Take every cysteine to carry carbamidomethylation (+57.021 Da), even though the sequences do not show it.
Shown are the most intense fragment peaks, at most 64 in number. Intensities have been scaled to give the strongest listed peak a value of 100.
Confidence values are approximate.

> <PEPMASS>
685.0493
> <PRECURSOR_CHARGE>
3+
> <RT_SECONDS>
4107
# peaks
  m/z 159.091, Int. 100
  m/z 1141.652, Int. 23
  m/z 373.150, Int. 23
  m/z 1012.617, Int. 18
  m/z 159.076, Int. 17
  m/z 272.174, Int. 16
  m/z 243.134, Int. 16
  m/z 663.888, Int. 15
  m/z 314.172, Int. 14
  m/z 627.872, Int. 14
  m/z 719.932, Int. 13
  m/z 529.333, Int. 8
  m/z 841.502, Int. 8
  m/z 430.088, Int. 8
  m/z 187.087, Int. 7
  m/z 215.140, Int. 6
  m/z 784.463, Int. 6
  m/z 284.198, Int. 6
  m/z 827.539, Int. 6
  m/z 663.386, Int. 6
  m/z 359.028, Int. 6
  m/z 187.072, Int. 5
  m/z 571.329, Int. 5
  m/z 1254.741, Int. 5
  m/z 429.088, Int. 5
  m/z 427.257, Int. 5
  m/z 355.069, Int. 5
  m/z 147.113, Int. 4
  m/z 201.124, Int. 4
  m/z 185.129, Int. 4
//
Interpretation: DAWIELAIEGGAGKLPTLAK
Estimated probability: 99%
Alternatives: -
Molecular formula: C94H153N23O28
Precursor error: +0.3 ppm
Cleavages seen: 11 of 19
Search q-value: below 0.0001
Taxon: Caulobacter vibrioides
Peaks accounted for:
* 147.113 = y1
* 529.333 = y5
* 827.539 = y8
* 1012.617 = y11
* 1141.652 = y12
* 571.329 = y12++
* 1254.741 = y13
* 627.872 = y13++
* 663.386 = y14++
* 719.932 = y15++
* 784.463 = y16++
* 187.072 = b2
* 373.150 = b3
* 201.124 = y2-NH3
* 159.076 = a2
* 185.129 = internal LA
* 215.140 = internal TL
* 243.134 = internal IE
* 314.172 = internal ELA
* 427.257 = internal IELA
* 159.091 = W immonium

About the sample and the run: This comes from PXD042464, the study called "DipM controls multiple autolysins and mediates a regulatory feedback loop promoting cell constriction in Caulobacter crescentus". The sample analysed here came from Caulobacter vibrioides. The sample: strain: NA1000 derivative; material: cells; extract: anti-FLAG co-immunoprecipitation after formaldehyde crosslinking. The proteins underwent trypsin digestion. MS/MS on Q Exactive Plus, fragmentation by HCD.